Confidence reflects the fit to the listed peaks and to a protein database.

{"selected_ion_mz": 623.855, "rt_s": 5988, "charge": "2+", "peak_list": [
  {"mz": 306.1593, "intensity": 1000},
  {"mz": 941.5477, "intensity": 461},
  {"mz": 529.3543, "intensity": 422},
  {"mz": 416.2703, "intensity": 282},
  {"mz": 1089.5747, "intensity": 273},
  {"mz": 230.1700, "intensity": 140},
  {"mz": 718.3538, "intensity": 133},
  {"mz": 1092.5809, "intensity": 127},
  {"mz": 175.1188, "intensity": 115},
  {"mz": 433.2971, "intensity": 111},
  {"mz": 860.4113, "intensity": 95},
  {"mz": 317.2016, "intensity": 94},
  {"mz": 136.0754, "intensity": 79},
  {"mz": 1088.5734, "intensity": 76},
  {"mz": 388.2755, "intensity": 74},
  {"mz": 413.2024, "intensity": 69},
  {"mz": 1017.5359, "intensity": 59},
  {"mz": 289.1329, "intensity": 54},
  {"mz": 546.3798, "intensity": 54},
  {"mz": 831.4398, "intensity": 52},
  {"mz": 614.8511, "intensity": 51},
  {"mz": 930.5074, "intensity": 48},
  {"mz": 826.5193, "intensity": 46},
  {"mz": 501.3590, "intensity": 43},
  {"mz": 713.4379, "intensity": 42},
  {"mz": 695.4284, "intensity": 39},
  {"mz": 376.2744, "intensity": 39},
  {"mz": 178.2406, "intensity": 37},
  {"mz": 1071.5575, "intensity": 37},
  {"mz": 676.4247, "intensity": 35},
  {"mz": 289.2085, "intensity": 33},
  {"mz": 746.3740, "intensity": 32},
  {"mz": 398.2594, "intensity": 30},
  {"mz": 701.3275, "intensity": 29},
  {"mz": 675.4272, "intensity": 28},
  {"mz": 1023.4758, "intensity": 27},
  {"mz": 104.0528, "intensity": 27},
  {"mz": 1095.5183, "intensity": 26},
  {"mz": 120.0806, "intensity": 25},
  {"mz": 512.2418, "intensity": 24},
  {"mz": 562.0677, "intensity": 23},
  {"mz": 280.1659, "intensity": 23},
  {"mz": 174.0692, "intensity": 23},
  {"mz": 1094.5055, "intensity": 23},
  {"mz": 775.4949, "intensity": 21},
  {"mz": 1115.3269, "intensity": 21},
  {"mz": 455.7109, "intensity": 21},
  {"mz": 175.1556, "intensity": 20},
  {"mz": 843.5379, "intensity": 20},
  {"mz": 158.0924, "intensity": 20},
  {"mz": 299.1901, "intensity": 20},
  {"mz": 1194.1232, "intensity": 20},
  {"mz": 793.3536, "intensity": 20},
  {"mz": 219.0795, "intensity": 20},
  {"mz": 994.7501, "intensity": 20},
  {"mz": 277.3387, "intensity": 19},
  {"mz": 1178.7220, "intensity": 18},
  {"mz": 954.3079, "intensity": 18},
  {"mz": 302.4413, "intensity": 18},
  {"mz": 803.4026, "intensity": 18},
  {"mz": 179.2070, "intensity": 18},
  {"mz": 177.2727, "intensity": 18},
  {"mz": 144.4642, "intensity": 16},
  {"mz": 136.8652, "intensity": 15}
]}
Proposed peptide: [+229.1629]-SVLPSLDMR
Chance of being right: 99%
PTMs: a TMT 6/10/11-plex tag on the N-terminus | Elemental formula: C51[13C]4H96N13[15N]O16S | Monoisotopic mass: 1245.6954 Da | Intensity explained: 67%
Labelled peaks: 306.16 y(2) | 941.55 b(7) | 529.35 b(3) | 416.27 b(2) | 230.17 tag ion | 718.35 y(6) | 175.12 y(1) | 317.20 b(1) | 388.28 a(2) | 413.20 internal PSLD | 289.13 y(2)-NH3 | 831.44 y(7) | 614.85 precursor-H2O++ | 930.51 y(8) | 826.52 b(6) | 501.36 a(3) | 713.44 b(5) | 695.43 b(5)-H2O | 289.21 a(1) | 398.26 b(2)-H2O | 701.33 y(6)-NH3 | 104.05 Imm-M | 158.09 y(1)-NH3

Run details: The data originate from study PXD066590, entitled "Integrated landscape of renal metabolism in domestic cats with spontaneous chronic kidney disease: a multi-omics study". Organism of origin: Felis catus. Conditions of this sample: material: kidney medulla. The protease here was trypsin. Acquired on Orbitrap Fusion Lumos.